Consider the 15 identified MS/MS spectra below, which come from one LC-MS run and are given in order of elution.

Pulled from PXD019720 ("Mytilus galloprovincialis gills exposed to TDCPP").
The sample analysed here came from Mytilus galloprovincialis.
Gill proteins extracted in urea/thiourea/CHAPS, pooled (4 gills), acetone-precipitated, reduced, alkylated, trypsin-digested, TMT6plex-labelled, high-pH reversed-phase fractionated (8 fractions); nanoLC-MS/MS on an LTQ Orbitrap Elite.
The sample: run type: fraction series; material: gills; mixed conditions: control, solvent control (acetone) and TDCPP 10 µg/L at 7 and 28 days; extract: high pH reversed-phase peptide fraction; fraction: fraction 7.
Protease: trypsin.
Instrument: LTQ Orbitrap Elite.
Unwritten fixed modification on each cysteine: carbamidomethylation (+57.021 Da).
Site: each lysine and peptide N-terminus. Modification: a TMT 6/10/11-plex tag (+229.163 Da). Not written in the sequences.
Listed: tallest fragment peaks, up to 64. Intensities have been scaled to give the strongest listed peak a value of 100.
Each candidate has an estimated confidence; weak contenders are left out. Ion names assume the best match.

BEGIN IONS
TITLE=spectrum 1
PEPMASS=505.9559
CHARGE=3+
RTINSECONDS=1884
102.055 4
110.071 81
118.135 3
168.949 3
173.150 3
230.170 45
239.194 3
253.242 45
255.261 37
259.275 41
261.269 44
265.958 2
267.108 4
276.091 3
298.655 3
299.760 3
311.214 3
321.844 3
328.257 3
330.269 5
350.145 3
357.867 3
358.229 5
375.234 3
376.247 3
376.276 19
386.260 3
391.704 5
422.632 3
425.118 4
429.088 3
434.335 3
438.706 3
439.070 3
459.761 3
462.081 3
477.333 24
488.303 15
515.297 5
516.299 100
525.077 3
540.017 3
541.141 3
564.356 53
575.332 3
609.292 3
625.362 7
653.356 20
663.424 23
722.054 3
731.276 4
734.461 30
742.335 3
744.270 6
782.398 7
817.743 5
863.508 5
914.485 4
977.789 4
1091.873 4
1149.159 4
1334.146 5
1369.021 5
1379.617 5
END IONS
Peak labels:
- y1 +K, 376.276
- y3 +ST, 564.356
- y4 +V, 663.424
- y5 +A, 734.461
- y6 +E, 863.508
- b1 +Q, 358.229
- b3 +SA, 516.299
- b4 +H, 653.356
- b5 +E, 782.398
- b5^2, 391.704
- a3, 488.303
- a4, 625.362
- internal HE, 267.108
- E immonium, 102.055
- H immonium, 110.071
- whole tag, 230.170
Candidates, best first:
1. QSAHEAVSTK, probability 0.99
Molecular formula: C59[13C]8H112N16[15N]2O21; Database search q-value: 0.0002; Species: Mytilus galloprovincialis

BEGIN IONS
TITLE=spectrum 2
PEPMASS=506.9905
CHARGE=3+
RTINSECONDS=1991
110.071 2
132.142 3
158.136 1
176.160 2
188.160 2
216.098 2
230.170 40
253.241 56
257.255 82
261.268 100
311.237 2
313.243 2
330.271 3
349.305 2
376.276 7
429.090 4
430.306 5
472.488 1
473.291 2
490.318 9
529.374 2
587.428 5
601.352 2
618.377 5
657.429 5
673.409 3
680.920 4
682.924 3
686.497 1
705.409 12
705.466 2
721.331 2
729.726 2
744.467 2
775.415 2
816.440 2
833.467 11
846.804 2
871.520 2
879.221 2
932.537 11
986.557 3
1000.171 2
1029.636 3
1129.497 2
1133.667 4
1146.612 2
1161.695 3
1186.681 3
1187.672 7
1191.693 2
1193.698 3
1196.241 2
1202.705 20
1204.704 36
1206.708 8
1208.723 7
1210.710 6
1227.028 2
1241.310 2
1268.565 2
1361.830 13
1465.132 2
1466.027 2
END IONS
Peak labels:
- y1 +K, 376.276
- y2 +N, 490.318
- y3 +Q, 618.377
- y4 +S, 705.409
- y5 +Q, 833.467
- y6 +V, 932.537
- b1 +K, 587.428
- b2 +V, 686.497
- b5 +QSQ, 1029.636
- y2-NH3, 473.291
- y3-NH3, 601.352
- y5-NH3, 816.440
- whole tag, 230.170
Candidates, best first:
1. KVQSQNK, probability 0.90
Molecular formula: C58[13C]12H122N15[15N]3O18; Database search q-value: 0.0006; Species: Mytilus galloprovincialis

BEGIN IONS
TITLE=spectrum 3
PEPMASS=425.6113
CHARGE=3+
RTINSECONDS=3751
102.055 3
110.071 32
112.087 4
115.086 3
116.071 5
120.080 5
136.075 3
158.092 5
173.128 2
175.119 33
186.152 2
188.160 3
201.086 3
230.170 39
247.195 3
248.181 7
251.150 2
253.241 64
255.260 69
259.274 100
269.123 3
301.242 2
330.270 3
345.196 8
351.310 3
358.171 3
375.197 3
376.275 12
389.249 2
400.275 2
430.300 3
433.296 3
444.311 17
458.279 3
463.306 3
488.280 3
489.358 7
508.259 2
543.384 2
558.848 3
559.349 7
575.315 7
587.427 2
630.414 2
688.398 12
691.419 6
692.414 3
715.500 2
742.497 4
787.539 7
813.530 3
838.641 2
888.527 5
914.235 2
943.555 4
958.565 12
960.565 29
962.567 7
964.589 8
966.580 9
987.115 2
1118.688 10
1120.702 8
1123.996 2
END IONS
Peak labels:
- y1 +R, 175.119
- y3 +AE, 375.197
- y4 +I, 488.280
- y5 +S, 575.315
- y6 +I, 688.398
- b1 +K, 587.427
- b3 +IS, 787.539
- y1-NH3, 158.092
- y3-NH3, 358.171
- E immonium, 102.055
- R-NH3 immonium, 112.087
- whole tag, 230.170
Candidates, best first:
1. KISIAER, probability 0.90
Molecular formula: C51[13C]8H105N13[15N]2O15; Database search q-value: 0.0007

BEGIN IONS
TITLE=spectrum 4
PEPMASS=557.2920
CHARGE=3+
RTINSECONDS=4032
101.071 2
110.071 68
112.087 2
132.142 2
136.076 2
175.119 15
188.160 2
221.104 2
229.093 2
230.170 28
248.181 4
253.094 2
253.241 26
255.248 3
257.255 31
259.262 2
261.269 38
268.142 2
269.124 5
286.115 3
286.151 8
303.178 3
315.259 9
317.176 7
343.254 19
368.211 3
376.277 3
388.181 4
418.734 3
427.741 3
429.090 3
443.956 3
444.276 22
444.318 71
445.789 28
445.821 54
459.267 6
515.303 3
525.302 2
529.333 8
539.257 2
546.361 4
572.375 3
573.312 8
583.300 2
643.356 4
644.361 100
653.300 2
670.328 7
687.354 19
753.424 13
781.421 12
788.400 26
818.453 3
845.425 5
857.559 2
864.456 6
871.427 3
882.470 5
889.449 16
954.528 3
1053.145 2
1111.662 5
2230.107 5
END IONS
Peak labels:
- y1 +R, 175.119
- y2 +Q, 303.178
- y4 +GV, 459.267
- y5 +N, 573.312
- y6 +N, 687.354
- y7 +T, 788.400
- y8 +T, 889.449
- b1 +I, 343.254
- b2 +W, 529.333
- b3 +D, 644.361
- b4 +H, 781.421
- b5 +T, 882.470
- y2-NH3, 286.151
- y6-NH3, 670.328
- b5-H2O, 864.456
- a1, 315.259
- a4, 753.424
- internal NN, 229.093
- internal DH, 253.094
- internal NNG, 286.115
- Q immonium, 101.071
- H immonium, 110.071
- R-NH3 immonium, 112.087
- whole tag, 230.170
Candidates, best first:
1. IWDHTTNNGVQR, probability 0.99
Molecular formula: C69[13C]4H113N22[15N]O22; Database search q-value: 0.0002; Species: Mytilus galloprovincialis

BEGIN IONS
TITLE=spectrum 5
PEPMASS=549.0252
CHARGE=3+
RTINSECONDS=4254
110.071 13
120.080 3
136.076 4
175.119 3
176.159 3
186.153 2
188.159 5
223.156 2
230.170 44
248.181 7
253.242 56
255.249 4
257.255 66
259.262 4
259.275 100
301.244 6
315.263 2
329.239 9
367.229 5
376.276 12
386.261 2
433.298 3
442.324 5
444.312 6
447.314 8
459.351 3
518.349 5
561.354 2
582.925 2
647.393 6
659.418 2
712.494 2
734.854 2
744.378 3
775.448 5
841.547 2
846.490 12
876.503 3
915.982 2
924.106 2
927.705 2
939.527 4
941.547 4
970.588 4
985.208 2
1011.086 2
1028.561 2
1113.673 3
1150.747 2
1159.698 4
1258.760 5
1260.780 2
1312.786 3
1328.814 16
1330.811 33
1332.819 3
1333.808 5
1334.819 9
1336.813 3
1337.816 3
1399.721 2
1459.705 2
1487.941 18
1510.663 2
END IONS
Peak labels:
- y1 +K, 376.276
- y2 +A, 447.314
- y3 +A, 518.349
- y4 +E, 647.393
- y5 +Q, 775.448
- y6 +A, 846.490
- b1 +V, 329.239
- b2 +L, 442.324
- a1, 301.244
- whole tag, 230.170
Candidates, best first:
1. VLKAQEAAK, probability 0.90
Molecular formula: C66[13C]12H136N15[15N]3O19; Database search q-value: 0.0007; Species: Mytilus galloprovincialis

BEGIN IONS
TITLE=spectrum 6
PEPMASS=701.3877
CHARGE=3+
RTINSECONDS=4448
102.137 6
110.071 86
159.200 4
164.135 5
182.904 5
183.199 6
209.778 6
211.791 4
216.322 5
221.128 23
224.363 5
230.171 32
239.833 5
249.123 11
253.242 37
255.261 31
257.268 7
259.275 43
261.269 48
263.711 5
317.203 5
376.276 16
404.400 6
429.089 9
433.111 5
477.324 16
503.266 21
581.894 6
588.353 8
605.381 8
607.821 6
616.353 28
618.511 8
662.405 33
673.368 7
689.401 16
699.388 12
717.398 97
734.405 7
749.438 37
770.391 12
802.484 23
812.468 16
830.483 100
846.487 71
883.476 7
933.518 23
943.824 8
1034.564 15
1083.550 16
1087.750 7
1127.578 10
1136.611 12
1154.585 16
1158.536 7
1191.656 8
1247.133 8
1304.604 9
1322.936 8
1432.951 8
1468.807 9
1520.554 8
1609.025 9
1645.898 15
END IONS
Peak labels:
- y1 +K, 376.276
- y2 +T, 477.324
- y3 +Q, 605.381
- y4 +G, 662.405
- y5 +S, 749.438
- y6 +P, 846.487
- y7 +S, 933.518
- y8 +T, 1034.564
- b1 +S, 317.203
- b3 +GE, 503.266
- b4 +L, 616.353
- b5 +T, 717.398
- b6 +L, 830.483
- y3-NH3, 588.353
- y12-H2O, 1468.807
- b5-H2O, 699.388
- b6-H2O, 812.468
- a5, 689.401
- a6, 802.484
- H immonium, 110.071
- whole tag, 230.171
Candidates, best first:
1. SGELTLHTTSPSGQTK, probability 0.99
Molecular formula: C84[13C]8H154N22[15N]2O31; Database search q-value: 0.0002; Species: Mytilus galloprovincialis

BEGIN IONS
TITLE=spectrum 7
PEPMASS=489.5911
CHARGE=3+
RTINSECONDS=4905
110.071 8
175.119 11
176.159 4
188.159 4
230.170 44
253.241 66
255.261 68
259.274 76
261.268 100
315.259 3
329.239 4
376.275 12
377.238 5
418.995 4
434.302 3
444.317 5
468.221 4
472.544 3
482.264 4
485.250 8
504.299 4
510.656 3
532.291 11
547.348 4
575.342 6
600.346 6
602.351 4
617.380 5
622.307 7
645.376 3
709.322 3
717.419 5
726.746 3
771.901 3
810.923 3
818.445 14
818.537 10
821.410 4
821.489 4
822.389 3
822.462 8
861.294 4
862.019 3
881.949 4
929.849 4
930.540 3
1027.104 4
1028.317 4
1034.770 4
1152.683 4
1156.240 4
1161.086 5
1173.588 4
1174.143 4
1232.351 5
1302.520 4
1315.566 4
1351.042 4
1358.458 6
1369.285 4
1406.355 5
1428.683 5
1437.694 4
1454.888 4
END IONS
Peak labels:
- y1 +R, 175.119
- y3 +YF, 485.250
- y4 +H, 622.307
- y6 +AE, 822.389
- b3 +STN, 532.291
- b4 +L, 645.376
- y3-NH3, 468.221
- a3, 504.299
- a4, 617.380
- H immonium, 110.071
- whole tag, 230.170
Candidates, best first:
1. STNLAEHYFR, probability 0.90
Molecular formula: C63[13C]4H100N17[15N]O19; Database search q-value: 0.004; Species: Mytilus galloprovincialis

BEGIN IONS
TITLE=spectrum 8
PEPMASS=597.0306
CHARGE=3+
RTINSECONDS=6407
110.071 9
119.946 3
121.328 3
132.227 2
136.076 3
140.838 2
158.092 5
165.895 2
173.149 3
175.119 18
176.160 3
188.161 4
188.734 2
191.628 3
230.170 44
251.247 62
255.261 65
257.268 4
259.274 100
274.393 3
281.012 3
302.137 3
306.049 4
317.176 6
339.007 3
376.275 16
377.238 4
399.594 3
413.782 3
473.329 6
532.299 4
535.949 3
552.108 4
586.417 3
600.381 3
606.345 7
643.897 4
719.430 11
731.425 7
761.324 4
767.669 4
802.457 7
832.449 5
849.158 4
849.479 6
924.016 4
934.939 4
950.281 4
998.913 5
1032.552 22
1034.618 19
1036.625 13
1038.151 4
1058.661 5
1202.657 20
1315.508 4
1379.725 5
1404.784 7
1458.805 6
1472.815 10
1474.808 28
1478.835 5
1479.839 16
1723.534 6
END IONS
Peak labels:
- y1 +R, 175.119
- y5, 600.381
- y6 +M, 731.425
- y7 +A, 802.457
- y9 +TE, 1032.552
- y11 +AV, 1202.657
- b6, 1058.661
- y1-NH3, 158.092
- whole tag, 230.170
Candidates, best first:
1. KAVTEAMLIQAR, probability 0.90
Molecular formula: C73[13C]8H143N19[15N]2O21S; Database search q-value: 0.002; Species: Mytilus galloprovincialis

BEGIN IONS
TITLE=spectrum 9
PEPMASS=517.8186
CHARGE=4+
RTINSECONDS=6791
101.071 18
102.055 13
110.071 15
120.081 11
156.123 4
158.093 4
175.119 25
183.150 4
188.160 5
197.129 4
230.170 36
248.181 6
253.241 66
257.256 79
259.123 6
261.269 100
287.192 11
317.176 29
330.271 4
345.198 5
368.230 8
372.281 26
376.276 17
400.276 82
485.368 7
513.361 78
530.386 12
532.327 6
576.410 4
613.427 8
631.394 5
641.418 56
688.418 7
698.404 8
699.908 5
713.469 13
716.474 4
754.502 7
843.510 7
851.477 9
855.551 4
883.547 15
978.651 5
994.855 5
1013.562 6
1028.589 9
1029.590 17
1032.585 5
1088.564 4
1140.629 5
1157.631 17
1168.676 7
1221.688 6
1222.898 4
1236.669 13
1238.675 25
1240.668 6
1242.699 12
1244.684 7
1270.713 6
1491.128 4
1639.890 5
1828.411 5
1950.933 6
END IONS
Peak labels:
- y1 +K, 376.276
- b1 +G, 287.192
- b2 +I, 400.276
- b3 +I, 513.361
- b4 +Q, 641.418
- b5 +L, 754.502
- b6 +E, 883.547
- a2, 372.281
- a3, 485.368
- a4, 613.427
- a6, 855.551
- Q immonium, 101.071
- E immonium, 102.055
- H immonium, 110.071
- whole tag, 230.170
Candidates, best first:
1. GIIQLEWEHKK, probability 0.99
Molecular formula: C88[13C]12H161N20[15N]3O23; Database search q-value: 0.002

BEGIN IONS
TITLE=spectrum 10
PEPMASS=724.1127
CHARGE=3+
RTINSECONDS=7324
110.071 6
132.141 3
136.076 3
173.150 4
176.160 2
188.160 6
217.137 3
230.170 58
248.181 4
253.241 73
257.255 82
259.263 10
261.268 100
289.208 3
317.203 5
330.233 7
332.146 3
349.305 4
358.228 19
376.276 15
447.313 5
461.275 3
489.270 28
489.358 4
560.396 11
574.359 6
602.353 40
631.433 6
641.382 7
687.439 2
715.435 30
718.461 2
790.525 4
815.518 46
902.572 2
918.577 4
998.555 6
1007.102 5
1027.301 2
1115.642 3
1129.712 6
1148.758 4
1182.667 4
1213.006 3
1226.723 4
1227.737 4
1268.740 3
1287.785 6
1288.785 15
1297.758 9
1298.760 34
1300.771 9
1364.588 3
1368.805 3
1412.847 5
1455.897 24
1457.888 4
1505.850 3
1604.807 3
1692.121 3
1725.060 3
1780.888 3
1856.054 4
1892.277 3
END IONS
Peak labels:
- y1 +K, 376.276
- y2 +A, 447.313
- y3 +L, 560.396
- y4 +A, 631.433
- y5 +S, 718.461
- y6 +P, 815.518
- y10, 1455.897
- b1 +Q, 358.228
- b2 +M, 489.270
- b3 +I, 602.353
- b4 +L, 715.435
- b7 +PGE, 998.555
- a1, 330.233
- a2, 461.275
- a3, 574.359
- a4, 687.439
- internal PGEK, 641.382
- whole tag, 230.170
Candidates, best first:
1. QMILPGEKPSALAK, probability 0.99
Molecular formula: C90[13C]12H175N20[15N]3O25S; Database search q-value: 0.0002; Species: Mytilus galloprovincialis

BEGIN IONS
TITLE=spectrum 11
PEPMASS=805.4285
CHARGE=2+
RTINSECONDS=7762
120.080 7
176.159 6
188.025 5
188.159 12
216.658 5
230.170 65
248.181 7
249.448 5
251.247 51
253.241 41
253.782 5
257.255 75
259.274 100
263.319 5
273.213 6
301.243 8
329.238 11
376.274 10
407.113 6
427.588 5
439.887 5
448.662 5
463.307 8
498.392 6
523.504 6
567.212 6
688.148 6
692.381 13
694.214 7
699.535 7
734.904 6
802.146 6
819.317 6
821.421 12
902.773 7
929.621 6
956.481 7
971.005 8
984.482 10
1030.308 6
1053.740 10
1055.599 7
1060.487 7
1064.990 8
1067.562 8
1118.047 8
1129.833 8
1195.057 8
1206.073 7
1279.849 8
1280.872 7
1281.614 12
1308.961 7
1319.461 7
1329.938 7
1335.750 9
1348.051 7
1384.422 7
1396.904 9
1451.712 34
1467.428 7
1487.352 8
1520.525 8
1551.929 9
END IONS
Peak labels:
- y1 +K, 376.274
- y2 +S, 463.307
- y8, 1281.614
- b1 +V, 329.238
- b4 +TFD, 692.381
- b5 +E, 821.421
- b6 +Y, 984.482
- a1, 301.243
- F immonium, 120.080
- whole tag, 230.170
Candidates, best first:
1. VTFDEYYSK, probability 0.90
Molecular formula: C70[13C]8H114N12[15N]2O22; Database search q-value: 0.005

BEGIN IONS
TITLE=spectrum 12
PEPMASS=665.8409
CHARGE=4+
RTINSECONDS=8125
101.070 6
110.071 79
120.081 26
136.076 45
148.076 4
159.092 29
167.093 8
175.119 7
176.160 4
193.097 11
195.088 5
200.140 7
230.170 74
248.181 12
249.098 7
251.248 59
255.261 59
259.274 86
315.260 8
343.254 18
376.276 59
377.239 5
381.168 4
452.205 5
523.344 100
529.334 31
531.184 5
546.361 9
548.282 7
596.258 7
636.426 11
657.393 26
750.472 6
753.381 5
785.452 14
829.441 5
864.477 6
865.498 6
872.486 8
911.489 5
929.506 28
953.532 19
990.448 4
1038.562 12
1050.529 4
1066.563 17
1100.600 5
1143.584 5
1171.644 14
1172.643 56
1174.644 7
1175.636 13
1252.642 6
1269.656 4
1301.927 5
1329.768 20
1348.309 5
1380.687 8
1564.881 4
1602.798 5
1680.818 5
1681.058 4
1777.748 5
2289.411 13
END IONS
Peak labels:
- y1 +K, 376.276
- y2 +F, 523.344
- y3 +I, 636.426
- y4 +N, 750.472
- y5 +D, 865.498
- y7 +YD, 1143.584
- b1 +L, 343.254
- b2 +W, 529.334
- b3 +Q, 657.393
- b4 +Q, 785.452
- b5 +S, 872.486
- b6 +G, 929.506
- b7 +H, 1066.563
- b8 +W, 1252.642
- b11 +QHY, 1680.818
- b6-H2O, 911.489
- a1, 315.260
- a7, 1038.562
- internal GH-CO, 167.093
- internal GH, 195.088
- internal GHW, 381.168
- internal HWQ, 452.205
- internal HYDD, 531.184
- Q immonium, 101.070
- H immonium, 110.071
- F immonium, 120.081
- Y immonium, 136.076
- W immonium, 159.092
- whole tag, 230.170
Candidates, best first:
1. LWQQSGHWQHYDDNIFK, probability 0.99
Molecular formula: C118[13C]8H176N30[15N]2O32; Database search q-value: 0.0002; Species: Mytilus galloprovincialis

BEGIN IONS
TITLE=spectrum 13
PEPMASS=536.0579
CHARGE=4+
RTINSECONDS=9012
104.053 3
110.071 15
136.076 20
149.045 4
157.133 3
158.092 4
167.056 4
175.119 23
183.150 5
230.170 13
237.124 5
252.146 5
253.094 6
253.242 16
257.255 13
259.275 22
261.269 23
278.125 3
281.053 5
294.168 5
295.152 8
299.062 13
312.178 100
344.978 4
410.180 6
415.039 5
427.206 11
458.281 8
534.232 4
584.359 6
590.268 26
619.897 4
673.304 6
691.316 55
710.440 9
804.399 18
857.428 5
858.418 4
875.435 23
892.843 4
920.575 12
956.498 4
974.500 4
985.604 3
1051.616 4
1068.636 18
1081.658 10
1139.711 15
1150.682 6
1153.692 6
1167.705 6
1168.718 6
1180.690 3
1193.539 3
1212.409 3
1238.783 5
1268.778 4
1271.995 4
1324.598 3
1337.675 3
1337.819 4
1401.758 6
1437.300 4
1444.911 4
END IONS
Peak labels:
- y1 +R, 175.119
- y2 +H, 312.178
- y3 +D, 427.206
- y4 +Y, 590.268
- y5 +T, 691.316
- y6 +L, 804.399
- y7 +A, 875.435
- y8 +V, 974.500
- b2 +VE, 458.281
- b7, 1068.636
- b8 +V, 1167.705
- b8^2, 584.359
- b10 +VA, 1337.819
- y1-NH3, 158.092
- y2-H2O, 294.168
- y2-NH3, 295.152
- y3-NH3, 410.180
- y5-H2O, 673.304
- y7-H2O, 857.428
- y7-NH3, 858.418
- y8-H2O, 956.498
- b4-NH3, 710.440
- b6-NH3, 920.575
- b7-NH3, 1051.616
- b8-NH3, 1150.682
- a8, 1139.711
- internal DH, 253.094
- M immonium, 104.053
- H immonium, 110.071
- Y immonium, 136.076
- whole tag, 230.170
- b8 isotope, 1168.718
Candidates, best first:
1. VEIRPIMVVALTYDHR, probability 0.99
Molecular formula: C94[13C]4H162N25[15N]O25S; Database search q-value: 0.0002; Species: Mytilus galloprovincialis

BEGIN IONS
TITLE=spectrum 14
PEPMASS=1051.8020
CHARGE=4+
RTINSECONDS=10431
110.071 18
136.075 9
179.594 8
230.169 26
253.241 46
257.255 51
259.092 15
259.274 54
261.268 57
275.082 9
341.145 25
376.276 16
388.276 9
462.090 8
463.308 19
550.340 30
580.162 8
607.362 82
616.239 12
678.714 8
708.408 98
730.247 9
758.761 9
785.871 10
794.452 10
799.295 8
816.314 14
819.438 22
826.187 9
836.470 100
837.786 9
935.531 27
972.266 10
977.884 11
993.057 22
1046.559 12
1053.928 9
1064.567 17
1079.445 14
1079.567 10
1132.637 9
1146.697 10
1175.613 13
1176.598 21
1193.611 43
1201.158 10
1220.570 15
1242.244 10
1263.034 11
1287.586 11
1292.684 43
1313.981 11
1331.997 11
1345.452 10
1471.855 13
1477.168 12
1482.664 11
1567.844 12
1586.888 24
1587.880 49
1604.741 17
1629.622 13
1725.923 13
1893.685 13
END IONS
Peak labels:
- y1 +K, 376.276
- y2 +S, 463.308
- y3 +S, 550.340
- y4 +G, 607.362
- y5 +T, 708.408
- y6 +Q, 836.470
- y7 +V, 935.531
- y8 +E, 1064.567
- y9 +E, 1193.611
- y10 +V, 1292.684
- b10, 1471.855
- b11 +D, 1586.888
- y6-NH3, 819.438
- y8-H2O, 1046.559
- y9-H2O, 1175.613
- y9-NH3, 1176.598
- a2, 388.276
- internal EE, 259.092
- internal PEN, 341.145
- internal PENMGS, 616.239
- H immonium, 110.071
- whole tag, 230.169
Candidates, best first:
1. SVGCKPIASIDHFLPENMGSAELVEEVQTGSSK, probability 0.90
Molecular formula: C174[13C]12H302N43[15N]3O59S2; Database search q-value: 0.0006; Species: Mytilus galloprovincialis

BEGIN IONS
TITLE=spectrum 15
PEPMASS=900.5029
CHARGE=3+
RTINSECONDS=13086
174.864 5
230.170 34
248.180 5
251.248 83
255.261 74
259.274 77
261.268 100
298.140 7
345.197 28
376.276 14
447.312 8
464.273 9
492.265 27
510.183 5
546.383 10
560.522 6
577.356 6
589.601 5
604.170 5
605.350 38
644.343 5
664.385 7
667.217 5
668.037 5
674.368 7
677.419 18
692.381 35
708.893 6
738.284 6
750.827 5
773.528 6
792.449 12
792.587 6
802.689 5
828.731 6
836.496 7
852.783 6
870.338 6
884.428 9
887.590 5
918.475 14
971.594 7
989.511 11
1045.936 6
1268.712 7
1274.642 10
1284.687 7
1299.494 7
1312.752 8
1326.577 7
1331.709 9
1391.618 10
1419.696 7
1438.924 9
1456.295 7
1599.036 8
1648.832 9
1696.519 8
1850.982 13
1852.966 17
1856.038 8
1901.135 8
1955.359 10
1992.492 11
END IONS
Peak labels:
- y1 +K, 376.276
- y2 +A, 447.312
- y3 +V, 546.383
- y4 +M, 677.419
- y5 +D, 792.449
- y7 +YK, 1312.752
- b1 +D, 345.197
- b2 +F, 492.265
- b3 +L, 605.350
- b4 +S, 692.381
- b6 +PE, 918.475
- b7 +A, 989.511
- b10 +LGD, 1274.642
- b4-H2O, 674.368
- a2, 464.273
- a3, 577.356
- a4, 664.385
- internal PEA, 298.140
- whole tag, 230.170
Candidates, best first:
1. DFLSPEALGDLYKDMVAK, probability 0.99
Molecular formula: C115[13C]12H202N23[15N]3O35S; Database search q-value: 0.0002; Species: Mytilus galloprovincialis